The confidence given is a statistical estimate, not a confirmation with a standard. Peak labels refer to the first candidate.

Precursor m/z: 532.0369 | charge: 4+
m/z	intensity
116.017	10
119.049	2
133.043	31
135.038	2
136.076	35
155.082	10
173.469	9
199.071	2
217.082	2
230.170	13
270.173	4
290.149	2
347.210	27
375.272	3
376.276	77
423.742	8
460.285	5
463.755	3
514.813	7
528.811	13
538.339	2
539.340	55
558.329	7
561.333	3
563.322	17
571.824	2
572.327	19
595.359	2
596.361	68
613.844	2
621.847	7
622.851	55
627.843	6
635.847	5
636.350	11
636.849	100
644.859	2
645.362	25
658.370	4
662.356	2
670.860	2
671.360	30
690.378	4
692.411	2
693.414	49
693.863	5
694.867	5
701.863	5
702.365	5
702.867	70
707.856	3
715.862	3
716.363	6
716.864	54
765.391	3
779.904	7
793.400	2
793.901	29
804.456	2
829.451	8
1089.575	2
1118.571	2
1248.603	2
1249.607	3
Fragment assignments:
376.276 y1
539.340 y2
270.173 y2++
693.863 b13++
793.901 b15++
765.391 b7-H2O
136.076 imm(Y)
230.170 tag ion
Leading candidate: RLEATDPSVFRGGEAYK[+229.1629] (possible)
Observed mass: 2124.118 Da

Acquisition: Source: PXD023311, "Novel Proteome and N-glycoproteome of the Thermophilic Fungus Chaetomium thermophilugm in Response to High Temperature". Taxonomy: Thermochaetoides thermophila. Experimental condition: strain: CGMCC 3.17990; material: mycelium; medium: CCM medium; time: 3 days growth; temperature: 30, 50 and 55 °C mixed in one TMT set; fraction: 3. Proteolysis: trypsin. MS instrument: Q Exactive Plus | fragmentation: HCD.